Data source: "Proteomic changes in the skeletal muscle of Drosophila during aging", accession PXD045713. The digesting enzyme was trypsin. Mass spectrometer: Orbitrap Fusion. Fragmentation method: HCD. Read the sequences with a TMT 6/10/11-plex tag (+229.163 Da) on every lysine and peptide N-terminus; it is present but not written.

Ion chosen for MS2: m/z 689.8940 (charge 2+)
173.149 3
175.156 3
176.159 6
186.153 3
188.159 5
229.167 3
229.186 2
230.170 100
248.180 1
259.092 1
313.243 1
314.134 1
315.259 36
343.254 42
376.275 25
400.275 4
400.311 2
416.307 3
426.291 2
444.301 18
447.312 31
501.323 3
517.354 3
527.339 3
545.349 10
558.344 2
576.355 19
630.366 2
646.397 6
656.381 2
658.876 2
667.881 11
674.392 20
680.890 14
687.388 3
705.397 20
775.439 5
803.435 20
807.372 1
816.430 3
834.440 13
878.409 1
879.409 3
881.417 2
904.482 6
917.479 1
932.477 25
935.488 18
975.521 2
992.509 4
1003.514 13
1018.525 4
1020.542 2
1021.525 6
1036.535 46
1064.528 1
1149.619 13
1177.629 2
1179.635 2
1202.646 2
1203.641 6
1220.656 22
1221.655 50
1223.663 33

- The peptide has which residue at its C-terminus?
  K, lysine.

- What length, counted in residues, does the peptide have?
  A total of 8 residues.

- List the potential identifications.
  ITTEEEAK
Est. probability: 99%

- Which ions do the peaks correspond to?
  intact tag 230.170, int(EE) 259.092, a1 315.259, b1 343.254, y1 376.275, a2 416.307, b2-H2O 426.291, b2 444.301, y2 447.312, a3 517.354, b3-H2O 527.339, b3 545.349, y3-H2O 558.344, y3 576.355, a4 646.397, b4-H2O 656.381, b4 674.392, prec-H2O++ 680.890, y4-H2O 687.388, y4 705.397, a5 775.439, b5 803.435, y5-H2O 816.430, y5 834.440, a6 904.482, y6-H2O 917.479, b6 932.477, y6 935.488, a7 975.521, b7 1003.514, y7-H2O 1018.525, y7 1036.535

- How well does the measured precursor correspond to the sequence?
  Expected m/z 689.8951; deviation -1.6 ppm.

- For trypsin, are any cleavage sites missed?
  The peptide contains none.

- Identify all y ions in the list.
  y1, y2, y3, y4, y5, y6 and y7.

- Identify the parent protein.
  Ensconsin, isoform F (ens, A8JNK1), residues 907 to 914; it is shared, with other genes numbering 1.